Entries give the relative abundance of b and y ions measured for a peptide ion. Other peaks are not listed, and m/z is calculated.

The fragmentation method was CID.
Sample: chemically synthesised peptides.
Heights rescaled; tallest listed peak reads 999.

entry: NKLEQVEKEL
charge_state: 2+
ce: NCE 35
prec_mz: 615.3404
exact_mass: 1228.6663
data:
- {moz: 243.145, ab: 380, ann: "b2"}
- {moz: 261.145, ab: 40, ann: "y2"}
- {moz: 356.229, ab: 220, ann: "b3"}
- {moz: 389.239, ab: 270, ann: "y3"}
- {moz: 437.729, ab: 10, ann: "y7++"}
- {moz: 485.272, ab: 250, ann: "b4"}
- {moz: 494.271, ab: 30, ann: "y8++"}
- {moz: 518.282, ab: 240, ann: "y4"}
- {moz: 549.793, ab: 999, ann: "b9++"}
- {moz: 558.319, ab: 629, ann: "y9++"}
- {moz: 712.399, ab: 270, ann: "b6"}
- {moz: 745.409, ab: 170, ann: "y6"}
- {moz: 841.441, ab: 490, ann: "b7"}
- {moz: 874.452, ab: 390, ann: "y7"}
- {moz: 969.536, ab: 509, ann: "b8"}
- {moz: 987.536, ab: 529, ann: "y8"}
- {moz: 1098.579, ab: 30, ann: "b9"}

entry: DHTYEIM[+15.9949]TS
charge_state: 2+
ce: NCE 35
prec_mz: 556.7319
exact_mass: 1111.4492
data:
- {moz: 207.098, ab: 230, ann: "y2"}
- {moz: 253.093, ab: 30, ann: "b2"}
- {moz: 354.133, ab: 200, ann: "y3"}
- {moz: 453.687, ab: 170, ann: "b7++"}
- {moz: 467.217, ab: 120, ann: "y4"}
- {moz: 499.218, ab: 40, ann: "y8++"}
- {moz: 504.211, ab: 999, ann: "b8++"}
- {moz: 517.204, ab: 40, ann: "b4"}
- {moz: 596.260, ab: 20, ann: "y5"}
- {moz: 646.247, ab: 190, ann: "b5"}
- {moz: 759.331, ab: 420, ann: "b6"}
- {moz: 860.371, ab: 20, ann: "y7"}
- {moz: 906.366, ab: 789, ann: "b7"}
- {moz: 1007.414, ab: 70, ann: "b8"}

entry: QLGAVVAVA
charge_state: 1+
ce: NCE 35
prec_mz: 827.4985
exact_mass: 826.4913
data:
- {moz: 370.208, ab: 20, ann: "b4"}
- {moz: 469.277, ab: 90, ann: "b5"}
- {moz: 568.345, ab: 170, ann: "b6"}
- {moz: 639.382, ab: 509, ann: "b7"}
- {moz: 738.451, ab: 999, ann: "b8"}

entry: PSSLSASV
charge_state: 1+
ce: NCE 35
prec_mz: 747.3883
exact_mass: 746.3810
data:
- {moz: 272.124, ab: 147, ann: "b3"}
- {moz: 363.187, ab: 49, ann: "y4"}
- {moz: 385.208, ab: 410, ann: "b4"}
- {moz: 472.240, ab: 475, ann: "b5"}
- {moz: 476.271, ab: 131, ann: "y5"}
- {moz: 543.277, ab: 999, ann: "b6"}
- {moz: 563.304, ab: 197, ann: "y6"}
- {moz: 630.309, ab: 884, ann: "b7"}
- {moz: 650.336, ab: 33, ann: "y7"}

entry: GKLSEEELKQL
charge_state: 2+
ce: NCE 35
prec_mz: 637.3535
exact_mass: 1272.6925
data:
- {moz: 186.124, ab: 40, ann: "b2"}
- {moz: 260.160, ab: 140, ann: "y2"}
- {moz: 299.208, ab: 80, ann: "b3"}
- {moz: 386.240, ab: 40, ann: "b4"}
- {moz: 387.187, ab: 10, ann: "b7++"}
- {moz: 388.255, ab: 160, ann: "y3"}
- {moz: 443.729, ab: 10, ann: "b8++"}
- {moz: 488.253, ab: 70, ann: "y8++"}
- {moz: 501.340, ab: 140, ann: "y4"}
- {moz: 507.777, ab: 80, ann: "b9++"}
- {moz: 515.282, ab: 230, ann: "b5"}
- {moz: 544.795, ab: 30, ann: "y9++"}
- {moz: 571.806, ab: 779, ann: "b10++"}
- {moz: 608.843, ab: 130, ann: "y10++"}
- {moz: 630.382, ab: 30, ann: "y5"}
- {moz: 644.325, ab: 40, ann: "b6"}
- {moz: 759.425, ab: 130, ann: "y6"}
- {moz: 773.368, ab: 180, ann: "b7"}
- {moz: 886.452, ab: 490, ann: "b8"}
- {moz: 888.467, ab: 100, ann: "y7"}
- {moz: 975.499, ab: 250, ann: "y8"}
- {moz: 1014.547, ab: 999, ann: "b9"}
- {moz: 1088.583, ab: 240, ann: "y9"}
- {moz: 1142.605, ab: 10, ann: "b10"}

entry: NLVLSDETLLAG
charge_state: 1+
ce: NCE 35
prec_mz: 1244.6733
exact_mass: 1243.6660
data:
- {moz: 771.388, ab: 10, ann: "b7"}
- {moz: 872.436, ab: 50, ann: "b8"}
- {moz: 985.520, ab: 290, ann: "b9"}
- {moz: 1098.604, ab: 599, ann: "b10"}
- {moz: 1169.641, ab: 999, ann: "b11"}